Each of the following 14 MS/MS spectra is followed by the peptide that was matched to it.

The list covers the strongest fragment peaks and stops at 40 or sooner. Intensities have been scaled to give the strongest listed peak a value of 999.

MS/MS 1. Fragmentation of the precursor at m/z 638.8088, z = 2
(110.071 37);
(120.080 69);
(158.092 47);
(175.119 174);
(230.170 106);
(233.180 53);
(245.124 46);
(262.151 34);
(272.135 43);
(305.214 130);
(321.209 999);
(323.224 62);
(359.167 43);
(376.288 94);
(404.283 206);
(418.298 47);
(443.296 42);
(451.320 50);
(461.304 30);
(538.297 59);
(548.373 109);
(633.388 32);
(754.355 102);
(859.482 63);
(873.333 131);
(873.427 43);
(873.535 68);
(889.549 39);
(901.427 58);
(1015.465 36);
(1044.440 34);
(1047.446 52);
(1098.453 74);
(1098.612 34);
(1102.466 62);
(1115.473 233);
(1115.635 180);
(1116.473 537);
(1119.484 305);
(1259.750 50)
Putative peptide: [+304.2071]-VGSC[+45.9877]GFNSR - very likely
Precursor neutral mass: 1275.603 Da
Peak annotations:
(110.071 37) (none);
(120.080 69) (F immonium);
(158.092 47) (y1-NH3);
(175.119 174) (y1);
(230.170 106) (none);
(233.180 53) (none);
(245.124 46) (y2-NH3);
(262.151 34) (y2);
(272.135 43) (none);
(305.214 130) (cleaved tag);
(321.209 999) (none);
(323.224 62) (none);
(359.167 43) (y3-NH3);
(376.288 94) (a1);
(404.283 206) (b1);
(418.298 47) (none);
(443.296 42) (b2-H2O);
(451.320 50) (none);
(461.304 30) (b2);
(538.297 59) (none);
(548.373 109) (none);
(633.388 32) (none);
(754.355 102) (b5);
(859.482 63) (none);
(873.333 131) (y8);
(873.427 43) (a6);
(873.535 68) (none);
(889.549 39) (none);
(901.427 58) (b6);
(1015.465 36) (b7);
(1044.440 34) (none);
(1047.446 52) (none);
(1098.453 74) (none);
(1098.612 34) (none);
(1102.466 62) (none);
(1115.473 233) (none);
(1115.635 180) (none);
(1116.473 537) (none);
(1119.484 305) (none);
(1259.750 50) (none)

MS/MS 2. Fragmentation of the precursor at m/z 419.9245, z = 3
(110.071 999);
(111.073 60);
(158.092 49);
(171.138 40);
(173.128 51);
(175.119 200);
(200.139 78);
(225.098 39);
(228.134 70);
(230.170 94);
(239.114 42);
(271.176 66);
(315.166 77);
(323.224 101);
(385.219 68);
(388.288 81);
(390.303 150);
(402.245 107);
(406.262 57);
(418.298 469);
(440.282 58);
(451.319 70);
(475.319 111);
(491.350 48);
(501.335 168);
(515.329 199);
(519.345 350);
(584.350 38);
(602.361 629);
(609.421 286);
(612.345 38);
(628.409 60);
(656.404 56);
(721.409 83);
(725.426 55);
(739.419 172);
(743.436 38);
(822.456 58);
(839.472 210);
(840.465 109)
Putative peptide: [TMTpro]-LTHSLNIR - near certain
Mass error: -0.7 ppm
Precursor neutral mass: 1256.752 Da
Peak annotations:
(110.071 999) (H immonium);
(111.073 60) (H immonium 13C);
(158.092 49) (y1-NH3);
(171.138 40) (none);
(173.128 51) (none);
(175.119 200) (y1);
(200.139 78) (int LN-CO);
(225.098 39) (int HS);
(228.134 70) (int LN);
(230.170 94) (none);
(239.114 42) (int TH);
(271.176 66) (y2-NH3);
(315.166 77) (int SLN);
(323.224 101) (none);
(385.219 68) (y3-NH3);
(388.288 81) (none);
(390.303 150) (a1);
(402.245 107) (y3);
(406.262 57) (none);
(418.298 469) (b1);
(440.282 58) (none);
(451.319 70) (none);
(475.319 111) (none);
(491.350 48) (a2);
(501.335 168) (b2-H2O);
(515.329 199) (y4);
(519.345 350) (b2);
(584.350 38) (y5-H2O);
(602.361 629) (y5);
(609.421 286) (none);
(612.345 38) (none);
(628.409 60) (a3);
(656.404 56) (b3);
(721.409 83) (y6-H2O);
(725.426 55) (b4-H2O);
(739.419 172) (y6);
(743.436 38) (b4);
(822.456 58) (y7-H2O);
(839.472 210) (none);
(840.465 109) (y7)

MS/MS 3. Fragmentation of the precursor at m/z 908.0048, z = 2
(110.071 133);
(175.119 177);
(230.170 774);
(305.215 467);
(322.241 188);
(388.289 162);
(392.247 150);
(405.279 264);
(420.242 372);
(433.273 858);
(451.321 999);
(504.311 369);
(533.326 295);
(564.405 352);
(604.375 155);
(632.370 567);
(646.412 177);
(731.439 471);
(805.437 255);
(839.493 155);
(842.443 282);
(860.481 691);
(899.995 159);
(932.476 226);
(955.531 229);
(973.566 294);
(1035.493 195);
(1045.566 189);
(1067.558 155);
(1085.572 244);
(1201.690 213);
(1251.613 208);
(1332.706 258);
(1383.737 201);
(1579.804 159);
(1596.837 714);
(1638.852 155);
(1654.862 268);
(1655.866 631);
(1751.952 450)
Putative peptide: [+304.2071]-QAQVEIC[+45.9877]ELK[+304.2071] - very likely
Precursor neutral mass: 1813.995 Da
Peak annotations:
(110.071 133) (none);
(175.119 177) (none);
(230.170 774) (none);
(305.215 467) (cleaved tag);
(322.241 188) (none);
(388.289 162) (none);
(392.247 150) (none);
(405.279 264) (a1);
(420.242 372) (none);
(433.273 858) (b1);
(451.321 999) (y1);
(504.311 369) (b2);
(533.326 295) (none);
(564.405 352) (y2);
(604.375 155) (a3);
(632.370 567) (b3);
(646.412 177) (none);
(731.439 471) (b4);
(805.437 255) (none);
(839.493 155) (none);
(842.443 282) (y4);
(860.481 691) (b5);
(899.995 159) (none);
(932.476 226) (none);
(955.531 229) (y5);
(973.566 294) (b6);
(1035.493 195) (none);
(1045.566 189) (none);
(1067.558 155) (none);
(1085.572 244) (none);
(1201.690 213) (none);
(1251.613 208) (b8);
(1332.706 258) (none);
(1383.737 201) (none);
(1579.804 159) (none);
(1596.837 714) (none);
(1638.852 155) (none);
(1654.862 268) (none);
(1655.866 631) (none);
(1751.952 450) (none)

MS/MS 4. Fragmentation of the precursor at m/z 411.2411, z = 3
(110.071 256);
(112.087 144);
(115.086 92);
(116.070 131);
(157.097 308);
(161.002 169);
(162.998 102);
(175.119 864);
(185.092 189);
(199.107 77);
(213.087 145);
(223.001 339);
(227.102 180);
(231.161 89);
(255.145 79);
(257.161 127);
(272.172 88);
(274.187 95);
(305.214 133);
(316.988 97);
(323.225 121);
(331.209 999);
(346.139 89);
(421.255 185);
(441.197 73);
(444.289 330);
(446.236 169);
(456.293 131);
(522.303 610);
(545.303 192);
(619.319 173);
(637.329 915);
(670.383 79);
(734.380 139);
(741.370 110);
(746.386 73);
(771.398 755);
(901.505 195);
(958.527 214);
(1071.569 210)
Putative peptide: [TMTpro]-RPEVDGVR - near certain
Mass error: +0.8 ppm
Precursor neutral mass: 1230.701 Da
Peak annotations:
(110.071 256) (none);
(112.087 144) (R-NH3 immonium);
(115.086 92) (none);
(116.070 131) (none);
(157.097 308) (none);
(161.002 169) (none);
(162.998 102) (none);
(175.119 864) (y1);
(185.092 189) (none);
(199.107 77) (none);
(213.087 145) (none);
(223.001 339) (none);
(227.102 180) (none);
(231.161 89) (b1++);
(255.145 79) (none);
(257.161 127) (y2-NH3);
(272.172 88) (none);
(274.187 95) (y2);
(305.214 133) (cleaved tag);
(316.988 97) (none);
(323.225 121) (none);
(331.209 999) (y3);
(346.139 89) (none);
(421.255 185) (none);
(441.197 73) (int PEVD);
(444.289 330) (none);
(446.236 169) (y4);
(456.293 131) (none);
(522.303 610) (none);
(545.303 192) (y5);
(619.319 173) (none);
(637.329 915) (none);
(670.383 79) (b3-NH3);
(734.380 139) (none);
(741.370 110) (none);
(746.386 73) (none);
(771.398 755) (y7);
(901.505 195) (b5);
(958.527 214) (b6);
(1071.569 210) (none)

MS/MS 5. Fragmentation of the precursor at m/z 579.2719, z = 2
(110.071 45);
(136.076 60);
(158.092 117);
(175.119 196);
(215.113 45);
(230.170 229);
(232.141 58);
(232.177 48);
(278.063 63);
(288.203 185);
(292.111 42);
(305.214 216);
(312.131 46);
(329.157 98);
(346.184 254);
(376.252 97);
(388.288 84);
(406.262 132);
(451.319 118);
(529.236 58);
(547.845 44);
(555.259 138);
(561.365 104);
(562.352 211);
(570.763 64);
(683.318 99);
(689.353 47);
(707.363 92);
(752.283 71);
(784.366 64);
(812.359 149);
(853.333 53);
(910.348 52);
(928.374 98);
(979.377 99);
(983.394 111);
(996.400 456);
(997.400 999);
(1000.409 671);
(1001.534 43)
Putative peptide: [+304.2071]-TC[+45.9877]QENGR - very likely
Precursor neutral mass: 1156.529 Da
Peak annotations:
(110.071 45) (none);
(136.076 60) (none);
(158.092 117) (y1-NH3);
(175.119 196) (y1);
(215.113 45) (y2-NH3);
(230.170 229) (none);
(232.141 58) (y2);
(232.177 48) (none);
(278.063 63) (none);
(288.203 185) (none);
(292.111 42) (none);
(305.214 216) (cleaved tag);
(312.131 46) (none);
(329.157 98) (y3-NH3);
(346.184 254) (y3);
(376.252 97) (none);
(388.288 84) (none);
(406.262 132) (b1);
(451.319 118) (none);
(529.236 58) (none);
(547.845 44) (none);
(555.259 138) (b2);
(561.365 104) (none);
(562.352 211) (none);
(570.763 64) (prec-NH3++);
(683.318 99) (b3);
(689.353 47) (none);
(707.363 92) (none);
(752.283 71) (y6);
(784.366 64) (a4);
(812.359 149) (b4);
(853.333 53) (none);
(910.348 52) (none);
(928.374 98) (none);
(979.377 99) (none);
(983.394 111) (none);
(996.400 456) (none);
(997.400 999) (none);
(1000.409 671) (none);
(1001.534 43) (none)

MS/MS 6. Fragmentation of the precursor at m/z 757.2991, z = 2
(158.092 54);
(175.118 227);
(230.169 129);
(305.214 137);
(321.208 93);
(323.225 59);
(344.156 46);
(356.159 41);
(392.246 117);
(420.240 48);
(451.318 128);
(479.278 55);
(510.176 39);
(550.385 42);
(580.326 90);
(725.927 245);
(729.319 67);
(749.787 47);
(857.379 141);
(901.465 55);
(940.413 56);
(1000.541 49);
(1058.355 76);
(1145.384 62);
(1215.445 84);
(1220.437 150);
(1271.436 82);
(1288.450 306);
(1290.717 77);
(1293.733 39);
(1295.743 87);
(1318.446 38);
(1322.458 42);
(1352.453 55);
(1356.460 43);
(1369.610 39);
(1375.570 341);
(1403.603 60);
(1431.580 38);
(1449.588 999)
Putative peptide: [+304.2071]-SSTC[+45.9877]QM[+15.9949]C[+45.9877]GER - very likely
Precursor neutral mass: 1512.584 Da
Peak annotations:
(158.092 54) (y1-NH3);
(175.118 227) (y1);
(230.169 129) (none);
(305.214 137) (cleaved tag);
(321.208 93) (none);
(323.225 59) (none);
(344.156 46) (y3-NH3);
(356.159 41) (none);
(392.246 117) (b1);
(420.240 48) (none);
(451.318 128) (none);
(479.278 55) (b2);
(510.176 39) (y4);
(550.385 42) (none);
(580.326 90) (b3);
(725.927 245) (none);
(729.319 67) (b4);
(749.787 47) (none);
(857.379 141) (b5);
(901.465 55) (none);
(940.413 56) (b6-CH4SO);
(1000.541 49) (none);
(1058.355 76) (y9-CH4SO);
(1145.384 62) (none);
(1215.445 84) (none);
(1220.437 150) (none);
(1271.436 82) (none);
(1288.450 306) (none);
(1290.717 77) (none);
(1293.733 39) (none);
(1295.743 87) (none);
(1318.446 38) (none);
(1322.458 42) (b9-NH3);
(1352.453 55) (none);
(1356.460 43) (none);
(1369.610 39) (none);
(1375.570 341) (none);
(1403.603 60) (none);
(1431.580 38) (none);
(1449.588 999) (none)

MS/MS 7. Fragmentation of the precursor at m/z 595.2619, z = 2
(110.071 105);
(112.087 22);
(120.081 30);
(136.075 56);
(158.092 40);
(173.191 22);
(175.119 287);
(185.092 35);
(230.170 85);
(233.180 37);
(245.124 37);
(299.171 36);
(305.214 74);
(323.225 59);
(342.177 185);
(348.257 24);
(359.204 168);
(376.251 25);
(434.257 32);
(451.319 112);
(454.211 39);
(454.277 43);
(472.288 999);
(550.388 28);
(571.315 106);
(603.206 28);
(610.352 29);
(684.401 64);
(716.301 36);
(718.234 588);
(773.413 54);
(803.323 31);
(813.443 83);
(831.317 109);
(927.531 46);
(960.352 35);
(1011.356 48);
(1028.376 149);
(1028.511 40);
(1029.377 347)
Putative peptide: [+304.2071]-C[+45.9877]C[+45.9877]DIPSR - very likely
Precursor neutral mass: 1188.509 Da
Peak annotations:
(110.071 105) (none);
(112.087 22) (R-NH3 immonium);
(120.081 30) (none);
(136.075 56) (none);
(158.092 40) (y1-NH3);
(173.191 22) (none);
(175.119 287) (y1);
(185.092 35) (int PS);
(230.170 85) (none);
(233.180 37) (none);
(245.124 37) (y2-NH3);
(299.171 36) (none);
(305.214 74) (cleaved tag);
(323.225 59) (none);
(342.177 185) (y3-NH3);
(348.257 24) (none);
(359.204 168) (y3);
(376.251 25) (none);
(434.257 32) (none);
(451.319 112) (none);
(454.211 39) (b1);
(454.277 43) (y4-H2O);
(472.288 999) (y4);
(550.388 28) (none);
(571.315 106) (none);
(603.206 28) (b2);
(610.352 29) (none);
(684.401 64) (none);
(716.301 36) (none);
(718.234 588) (b3);
(773.413 54) (none);
(803.323 31) (a4);
(813.443 83) (none);
(831.317 109) (b4);
(927.531 46) (none);
(960.352 35) (none);
(1011.356 48) (none);
(1028.376 149) (none);
(1028.511 40) (none);
(1029.377 347) (none)

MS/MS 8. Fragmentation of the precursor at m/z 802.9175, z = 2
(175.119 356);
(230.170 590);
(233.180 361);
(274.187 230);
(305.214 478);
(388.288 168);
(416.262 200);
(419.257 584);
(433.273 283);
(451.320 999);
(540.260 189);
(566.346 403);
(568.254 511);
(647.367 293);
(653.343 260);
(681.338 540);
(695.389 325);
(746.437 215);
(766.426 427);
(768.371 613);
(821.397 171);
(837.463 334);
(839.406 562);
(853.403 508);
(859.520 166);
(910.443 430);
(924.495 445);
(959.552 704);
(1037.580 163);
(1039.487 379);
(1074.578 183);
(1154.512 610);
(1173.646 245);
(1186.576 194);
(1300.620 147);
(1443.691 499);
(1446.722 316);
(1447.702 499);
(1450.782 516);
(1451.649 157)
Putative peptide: [+304.2071]-NC[+45.9877]LSAAEDK[+304.2071] - very likely
Precursor neutral mass: 1603.820 Da
Peak annotations:
(175.119 356) (none);
(230.170 590) (none);
(233.180 361) (none);
(274.187 230) (none);
(305.214 478) (cleaved tag);
(388.288 168) (none);
(416.262 200) (none);
(419.257 584) (b1);
(433.273 283) (none);
(451.320 999) (y1);
(540.260 189) (a2);
(566.346 403) (y2);
(568.254 511) (b2);
(647.367 293) (none);
(653.343 260) (a3);
(681.338 540) (b3);
(695.389 325) (y3);
(746.437 215) (none);
(766.426 427) (y4);
(768.371 613) (b4);
(821.397 171) (b5-H2O);
(837.463 334) (y5);
(839.406 562) (b5);
(853.403 508) (none);
(859.520 166) (none);
(910.443 430) (b6);
(924.495 445) (y6);
(959.552 704) (none);
(1037.580 163) (y7);
(1039.487 379) (b7);
(1074.578 183) (none);
(1154.512 610) (b8);
(1173.646 245) (none);
(1186.576 194) (y8);
(1300.620 147) (none);
(1443.691 499) (none);
(1446.722 316) (none);
(1447.702 499) (none);
(1450.782 516) (none);
(1451.649 157) (none)

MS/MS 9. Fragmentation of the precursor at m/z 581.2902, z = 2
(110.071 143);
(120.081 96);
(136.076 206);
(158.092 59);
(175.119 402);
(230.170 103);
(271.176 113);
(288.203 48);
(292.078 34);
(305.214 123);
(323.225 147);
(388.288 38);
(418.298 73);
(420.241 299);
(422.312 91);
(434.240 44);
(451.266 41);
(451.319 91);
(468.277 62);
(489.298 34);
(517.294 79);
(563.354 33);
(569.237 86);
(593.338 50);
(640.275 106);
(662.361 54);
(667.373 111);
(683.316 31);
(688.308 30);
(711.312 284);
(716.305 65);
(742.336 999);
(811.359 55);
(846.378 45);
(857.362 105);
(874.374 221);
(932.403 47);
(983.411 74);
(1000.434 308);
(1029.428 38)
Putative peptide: [+304.2071]-DC[+45.9877]ASFIR - very likely
Precursor neutral mass: 1160.566 Da
Peak annotations:
(110.071 143) (none);
(120.081 96) (F immonium);
(136.076 206) (none);
(158.092 59) (y1-NH3);
(175.119 402) (y1);
(230.170 103) (none);
(271.176 113) (y2-NH3);
(288.203 48) (y2);
(292.078 34) (none);
(305.214 123) (cleaved tag);
(323.225 147) (none);
(388.288 38) (none);
(418.298 73) (none);
(420.241 299) (b1);
(422.312 91) (none);
(434.240 44) (none);
(451.266 41) (none);
(451.319 91) (none);
(468.277 62) (none);
(489.298 34) (none);
(517.294 79) (none);
(563.354 33) (none);
(569.237 86) (b2);
(593.338 50) (y5);
(640.275 106) (b3);
(662.361 54) (none);
(667.373 111) (none);
(683.316 31) (none);
(688.308 30) (none);
(711.312 284) (none);
(716.305 65) (none);
(742.336 999) (y6);
(811.359 55) (none);
(846.378 45) (a5);
(857.362 105) (none);
(874.374 221) (b5);
(932.403 47) (none);
(983.411 74) (none);
(1000.434 308) (none);
(1029.428 38) (none)

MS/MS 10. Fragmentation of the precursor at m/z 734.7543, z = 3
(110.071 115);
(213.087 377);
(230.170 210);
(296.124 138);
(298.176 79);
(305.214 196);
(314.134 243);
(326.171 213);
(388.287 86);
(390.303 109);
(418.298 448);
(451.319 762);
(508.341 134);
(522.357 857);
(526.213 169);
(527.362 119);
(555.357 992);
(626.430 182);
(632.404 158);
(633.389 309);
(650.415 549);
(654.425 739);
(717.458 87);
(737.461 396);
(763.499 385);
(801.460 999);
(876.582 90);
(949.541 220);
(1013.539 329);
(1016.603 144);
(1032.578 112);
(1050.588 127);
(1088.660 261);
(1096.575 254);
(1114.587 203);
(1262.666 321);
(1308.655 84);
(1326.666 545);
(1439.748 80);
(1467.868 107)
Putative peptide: [TMTpro]-IHVM[Oxidation]PDTPDILQAK[TMTpro] - near certain
Mass error: +1.6 ppm
Precursor neutral mass: 2201.241 Da
Peak annotations:
(110.071 115) (H immonium);
(213.087 377) (int PD);
(230.170 210) (none);
(296.124 138) (int PDT-H2O);
(298.176 79) (none);
(305.214 196) (cleaved tag);
(314.134 243) (int PDT);
(326.171 213) (int PDI);
(388.287 86) (none);
(390.303 109) (a1);
(418.298 448) (b1);
(451.319 762) (y1);
(508.341 134) (none);
(522.357 857) (y2);
(526.213 169) (int PDTPD);
(527.362 119) (a2);
(555.357 992) (b2);
(626.430 182) (a3);
(632.404 158) (y3-H2O);
(633.389 309) (y3-NH3);
(650.415 549) (y3);
(654.425 739) (b3);
(717.458 87) (none);
(737.461 396) (b4-CH4SO);
(763.499 385) (y4);
(801.460 999) (b4);
(876.582 90) (y5);
(949.541 220) (b6-CH4SO);
(1013.539 329) (b6);
(1016.603 144) (none);
(1032.578 112) (none);
(1050.588 127) (b7-CH4SO);
(1088.660 261) (y7);
(1096.575 254) (b7-H2O);
(1114.587 203) (b7);
(1262.666 321) (b9-CH4SO);
(1308.655 84) (b9-H2O);
(1326.666 545) (b9);
(1439.748 80) (b10);
(1467.868 107) (none)

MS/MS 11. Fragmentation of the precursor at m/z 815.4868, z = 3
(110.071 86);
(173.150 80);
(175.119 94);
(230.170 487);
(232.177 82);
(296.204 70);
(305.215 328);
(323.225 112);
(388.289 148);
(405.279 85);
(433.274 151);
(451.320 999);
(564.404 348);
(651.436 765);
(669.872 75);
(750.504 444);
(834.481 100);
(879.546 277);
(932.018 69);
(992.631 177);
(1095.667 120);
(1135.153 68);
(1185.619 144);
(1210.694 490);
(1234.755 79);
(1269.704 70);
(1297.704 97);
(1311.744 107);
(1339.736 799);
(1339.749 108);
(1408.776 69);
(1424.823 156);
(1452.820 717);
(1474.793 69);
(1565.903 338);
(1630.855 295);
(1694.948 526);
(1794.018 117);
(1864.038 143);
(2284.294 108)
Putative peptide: [TMTpro]-QK[TMTpro]TEDELLEVSLK[TMTpro] - near certain
Mass error: +1.2 ppm
Precursor neutral mass: 2443.439 Da
Peak annotations:
(110.071 86) (none);
(173.150 80) (none);
(175.119 94) (none);
(230.170 487) (none);
(232.177 82) (none);
(296.204 70) (none);
(305.215 328) (cleaved tag);
(323.225 112) (none);
(388.289 148) (none);
(405.279 85) (a1);
(433.274 151) (b1);
(451.320 999) (y1);
(564.404 348) (y2);
(651.436 765) (y3);
(669.872 75) (none);
(750.504 444) (y4);
(834.481 100) (none);
(879.546 277) (y5);
(932.018 69) (b11-H2O++);
(992.631 177) (y6);
(1095.667 120) (b4);
(1135.153 68) (none);
(1185.619 144) (none);
(1210.694 490) (b5);
(1234.755 79) (y8);
(1269.704 70) (none);
(1297.704 97) (none);
(1311.744 107) (a6);
(1339.736 799) (b6);
(1339.749 108) (none);
(1408.776 69) (none);
(1424.823 156) (a7);
(1452.820 717) (b7);
(1474.793 69) (none);
(1565.903 338) (b8);
(1630.855 295) (none);
(1694.948 526) (b9);
(1794.018 117) (b10);
(1864.038 143) (none);
(2284.294 108) (none)

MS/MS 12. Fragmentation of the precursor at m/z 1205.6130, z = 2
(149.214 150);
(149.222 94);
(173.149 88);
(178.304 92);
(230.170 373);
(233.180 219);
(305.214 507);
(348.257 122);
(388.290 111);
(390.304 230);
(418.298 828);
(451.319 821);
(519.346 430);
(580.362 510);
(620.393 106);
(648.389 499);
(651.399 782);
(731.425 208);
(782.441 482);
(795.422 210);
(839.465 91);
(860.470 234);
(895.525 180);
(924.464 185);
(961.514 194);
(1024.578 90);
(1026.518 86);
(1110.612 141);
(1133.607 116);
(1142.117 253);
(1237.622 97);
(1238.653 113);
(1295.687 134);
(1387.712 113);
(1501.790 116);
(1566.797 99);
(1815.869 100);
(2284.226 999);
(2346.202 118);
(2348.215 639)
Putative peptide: [TMTpro]-LTEM[Oxidation]ETM[Oxidation]QSQLMAEK[TMTpro] - near certain
Mass error: +1.2 ppm
Precursor neutral mass: 2409.211 Da
Peak annotations:
(149.214 150) (none);
(149.222 94) (none);
(173.149 88) (none);
(178.304 92) (none);
(230.170 373) (none);
(233.180 219) (none);
(305.214 507) (cleaved tag);
(348.257 122) (none);
(388.290 111) (none);
(390.304 230) (a1);
(418.298 828) (b1);
(451.319 821) (y1);
(519.346 430) (b2);
(580.362 510) (y2);
(620.393 106) (a3);
(648.389 499) (b3);
(651.399 782) (y3);
(731.425 208) (b4-CH4SO);
(782.441 482) (y4);
(795.422 210) (b4);
(839.465 91) (none);
(860.470 234) (b5-CH4SO);
(895.525 180) (y5);
(924.464 185) (b5);
(961.514 194) (b6-CH4SO);
(1024.578 90) (none);
(1026.518 86) (none);
(1110.612 141) (y7);
(1133.607 116) (none);
(1142.117 253) (none);
(1237.622 97) (none);
(1238.653 113) (none);
(1295.687 134) (none);
(1387.712 113) (none);
(1501.790 116) (none);
(1566.797 99) (none);
(1815.869 100) (none);
(2284.226 999) (none);
(2346.202 118) (none);
(2348.215 639) (none)

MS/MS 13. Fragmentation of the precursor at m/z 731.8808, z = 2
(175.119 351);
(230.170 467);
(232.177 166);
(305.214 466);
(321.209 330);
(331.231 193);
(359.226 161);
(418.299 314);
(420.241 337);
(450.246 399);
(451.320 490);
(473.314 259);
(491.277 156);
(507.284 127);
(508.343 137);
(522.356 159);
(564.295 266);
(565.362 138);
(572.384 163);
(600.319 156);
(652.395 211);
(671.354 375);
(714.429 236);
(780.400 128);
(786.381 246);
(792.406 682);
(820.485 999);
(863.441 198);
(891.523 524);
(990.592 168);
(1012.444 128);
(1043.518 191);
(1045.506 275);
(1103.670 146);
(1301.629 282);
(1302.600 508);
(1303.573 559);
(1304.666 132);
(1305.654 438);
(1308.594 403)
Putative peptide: [+304.2071]-DGSIDAC[+45.9877]K[+304.2071] - very likely
Precursor neutral mass: 1461.747 Da
Peak annotations:
(175.119 351) (none);
(230.170 467) (none);
(232.177 166) (none);
(305.214 466) (cleaved tag);
(321.209 330) (none);
(331.231 193) (none);
(359.226 161) (none);
(418.299 314) (none);
(420.241 337) (b1);
(450.246 399) (none);
(451.320 490) (y1);
(473.314 259) (none);
(491.277 156) (none);
(507.284 127) (none);
(508.343 137) (none);
(522.356 159) (none);
(564.295 266) (b3);
(565.362 138) (none);
(572.384 163) (none);
(600.319 156) (y2);
(652.395 211) (none);
(671.354 375) (y3);
(714.429 236) (none);
(780.400 128) (none);
(786.381 246) (y4);
(792.406 682) (b5);
(820.485 999) (none);
(863.441 198) (b6);
(891.523 524) (none);
(990.592 168) (none);
(1012.444 128) (b7);
(1043.518 191) (y7);
(1045.506 275) (none);
(1103.670 146) (none);
(1301.629 282) (none);
(1302.600 508) (none);
(1303.573 559) (none);
(1304.666 132) (none);
(1305.654 438) (none);
(1308.594 403) (none)

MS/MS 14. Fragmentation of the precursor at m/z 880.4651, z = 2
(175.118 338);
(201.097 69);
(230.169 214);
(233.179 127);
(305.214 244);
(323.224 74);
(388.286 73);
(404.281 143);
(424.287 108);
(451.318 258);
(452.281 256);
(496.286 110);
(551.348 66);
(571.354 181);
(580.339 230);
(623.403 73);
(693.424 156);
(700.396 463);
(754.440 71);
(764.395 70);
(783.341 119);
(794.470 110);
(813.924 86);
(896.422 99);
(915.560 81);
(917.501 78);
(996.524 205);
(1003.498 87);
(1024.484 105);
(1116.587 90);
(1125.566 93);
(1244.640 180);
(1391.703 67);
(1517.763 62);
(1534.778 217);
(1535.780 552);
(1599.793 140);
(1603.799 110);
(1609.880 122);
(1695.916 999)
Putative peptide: [TMTpro]-FQLTSDEM[Oxidation]SLLR - near certain
Mass error: +0.6 ppm
Precursor neutral mass: 1758.916 Da
Peak annotations:
(175.118 338) (y1);
(201.097 69) (none);
(230.169 214) (none);
(233.179 127) (none);
(305.214 244) (cleaved tag);
(323.224 74) (none);
(388.286 73) (none);
(404.281 143) (none);
(424.287 108) (a1);
(451.318 258) (none);
(452.281 256) (b1);
(496.286 110) (none);
(551.348 66) (none);
(571.354 181) (y5-CH4SO);
(580.339 230) (b2);
(623.403 73) (none);
(693.424 156) (b3);
(700.396 463) (y6-CH4SO);
(754.440 71) (none);
(764.395 70) (y6);
(783.341 119) (none);
(794.470 110) (b4);
(813.924 86) (none);
(896.422 99) (none);
(915.560 81) (none);
(917.501 78) (none);
(996.524 205) (b6);
(1003.498 87) (y9-CH4SO);
(1024.484 105) (none);
(1116.587 90) (y10-CH4SO);
(1125.566 93) (b7);
(1244.640 180) (y11-CH4SO);
(1391.703 67) (none);
(1517.763 62) (none);
(1534.778 217) (none);
(1535.780 552) (none);
(1599.793 140) (none);
(1603.799 110) (none);
(1609.880 122) (none);
(1695.916 999) (none)

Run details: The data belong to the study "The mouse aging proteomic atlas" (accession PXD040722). Organism: Mus musculus. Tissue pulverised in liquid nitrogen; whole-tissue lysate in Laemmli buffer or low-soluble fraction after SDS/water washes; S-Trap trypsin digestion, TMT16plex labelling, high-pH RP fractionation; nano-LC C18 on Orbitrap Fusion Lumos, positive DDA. Digestion of the proteins employed trypsin. Which instrument? Orbitrap Fusion Lumos.